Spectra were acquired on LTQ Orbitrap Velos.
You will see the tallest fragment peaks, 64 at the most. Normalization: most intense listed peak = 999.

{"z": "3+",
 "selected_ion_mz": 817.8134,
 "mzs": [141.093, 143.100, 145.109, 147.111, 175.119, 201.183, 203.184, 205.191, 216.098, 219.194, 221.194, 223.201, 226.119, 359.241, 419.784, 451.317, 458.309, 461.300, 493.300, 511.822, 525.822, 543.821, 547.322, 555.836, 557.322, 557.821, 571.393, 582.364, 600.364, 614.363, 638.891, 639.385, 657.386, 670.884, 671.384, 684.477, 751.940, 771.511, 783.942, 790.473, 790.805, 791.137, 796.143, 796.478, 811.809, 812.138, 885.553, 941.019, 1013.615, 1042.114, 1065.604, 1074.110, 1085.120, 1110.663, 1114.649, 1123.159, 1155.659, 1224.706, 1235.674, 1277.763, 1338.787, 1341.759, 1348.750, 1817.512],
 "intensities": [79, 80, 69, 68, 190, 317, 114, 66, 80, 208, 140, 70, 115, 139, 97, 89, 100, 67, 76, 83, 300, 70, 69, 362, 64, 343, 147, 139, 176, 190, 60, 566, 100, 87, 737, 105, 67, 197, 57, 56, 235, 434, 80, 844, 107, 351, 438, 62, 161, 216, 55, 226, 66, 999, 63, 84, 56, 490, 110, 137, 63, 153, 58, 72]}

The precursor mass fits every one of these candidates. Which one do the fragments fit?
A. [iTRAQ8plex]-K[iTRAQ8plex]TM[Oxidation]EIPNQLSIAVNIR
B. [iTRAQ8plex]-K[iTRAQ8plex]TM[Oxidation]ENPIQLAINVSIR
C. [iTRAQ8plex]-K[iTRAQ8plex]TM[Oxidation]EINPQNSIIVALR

C ([iTRAQ8plex]-K[iTRAQ8plex]TM[Oxidation]EINPQNSIIVALR).

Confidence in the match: 0.99
What each peak is:
y1: 175.119
internal-PQ: 226.119
y3: 359.241
b2(2+): 419.784
y4: 458.309
b3(2+): 493.300
y10-NH3(2+): 547.322
y10(2+): 555.836
b4(2+): 557.821
y5: 571.393
b5(2+): 614.363
b6(2+): 671.384
y6: 684.477
y7: 771.511
b8(2+): 783.942
precursor-CH4SO(3+): 796.478
precursor-H2O(3+): 811.809
precursor-NH3(3+): 812.138
y8: 885.553
b11(2+): 941.019
y9: 1013.615
b14-NH3(2+): 1074.110
y10: 1110.663
b4: 1114.649
y11: 1224.706
b6-CH4SO: 1277.763
b6: 1341.759